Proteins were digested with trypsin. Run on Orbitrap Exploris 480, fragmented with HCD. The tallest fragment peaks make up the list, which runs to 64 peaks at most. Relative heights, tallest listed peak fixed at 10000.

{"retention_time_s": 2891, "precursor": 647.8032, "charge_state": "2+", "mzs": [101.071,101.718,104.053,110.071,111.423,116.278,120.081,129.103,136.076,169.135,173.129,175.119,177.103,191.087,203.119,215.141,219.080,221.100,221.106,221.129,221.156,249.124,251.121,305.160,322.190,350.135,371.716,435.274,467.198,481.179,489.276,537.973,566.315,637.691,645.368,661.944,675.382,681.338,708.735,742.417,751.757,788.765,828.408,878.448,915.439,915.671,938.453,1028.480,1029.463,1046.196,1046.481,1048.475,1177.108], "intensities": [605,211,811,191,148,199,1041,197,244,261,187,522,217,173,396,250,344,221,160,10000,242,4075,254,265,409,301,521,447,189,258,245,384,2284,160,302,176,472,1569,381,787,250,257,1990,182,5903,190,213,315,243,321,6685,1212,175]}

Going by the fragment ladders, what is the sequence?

The neutral mass is 1293.592 Da for the 2+ precursor at m/z 647.8032.

We read the y series from the C-terminus, starting from water plus a proton (19.018):
y1 175.119: +156.101 = R
y2 322.190: +147.071 = F
y3 435.274: +113.084 = L/I
y4 566.315: +131.041 = M
y5 681.338: +115.023 = D
y6 828.408: +147.070 = F
y7 915.439: +87.031 = S
y8 1046.481: +131.042 = M
Interval from the last y ion to the full peptide (MH+): 248.12 = a gap consistent with F + T

b ladder as read from the N-terminus, with a proton (1.007) as the base:
b2 249.124: +248.117 = a gap consistent with F + T
b4 467.198: +218.074 = a gap consistent with A + M(+15.99), or M + S

These steps get as far as <gap 248.117>MSFDMLFR, leaving the gaps open. Read L as L or I.

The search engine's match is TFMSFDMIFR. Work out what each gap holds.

- TF: calculated 248.116, observed 248.117
Total: 1293.589 Da calculated, 1293.592 Da from the precursor.

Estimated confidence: 99%
Ions assigned:
imm. M	104.053
imm. F	120.081
y1	175.119
internal-MS-CO	191.087
internal-MS	219.080
a2	221.129
b2	249.124
y2-NH3	305.160
y2	322.190
internal-SFD	350.135
y3	435.274
b4	467.198
internal-MSFD	481.179
y4	566.315
y5	681.338
y6	828.408
y7	915.439
y8-H2O	1028.480
y8-NH3	1029.463
y8	1046.481